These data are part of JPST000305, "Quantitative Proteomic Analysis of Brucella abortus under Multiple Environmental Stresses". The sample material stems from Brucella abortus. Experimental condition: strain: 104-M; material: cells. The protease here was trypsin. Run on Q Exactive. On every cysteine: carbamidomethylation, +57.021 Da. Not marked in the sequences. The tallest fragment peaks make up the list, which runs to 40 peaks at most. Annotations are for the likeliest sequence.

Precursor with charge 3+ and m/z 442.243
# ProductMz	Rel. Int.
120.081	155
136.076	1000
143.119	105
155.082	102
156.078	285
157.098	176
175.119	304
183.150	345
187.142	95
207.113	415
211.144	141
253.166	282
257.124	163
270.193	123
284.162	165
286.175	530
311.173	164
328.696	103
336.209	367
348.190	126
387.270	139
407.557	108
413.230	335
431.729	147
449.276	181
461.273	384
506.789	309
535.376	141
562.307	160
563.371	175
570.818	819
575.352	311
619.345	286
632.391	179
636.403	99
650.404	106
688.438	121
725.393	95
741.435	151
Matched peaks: 157.098: a2, 175.119: y1, 387.270: y3, 413.230: y10+++, 449.276: y7++, 506.789: y8++, 562.307: y9-NH3++, 570.818: y9++, 619.345: y10++, 741.435: y6
Peptide candidates: {"SPQDRPAWLVR": "secure"}
Formula: C59H93N19O16; Intensity explained: 30%; Cleavages seen: 7 of 10; Species: Brucella abortus; Measured neutral mass: 1323.707 Da; Peptide ends: one end was not made by the enzyme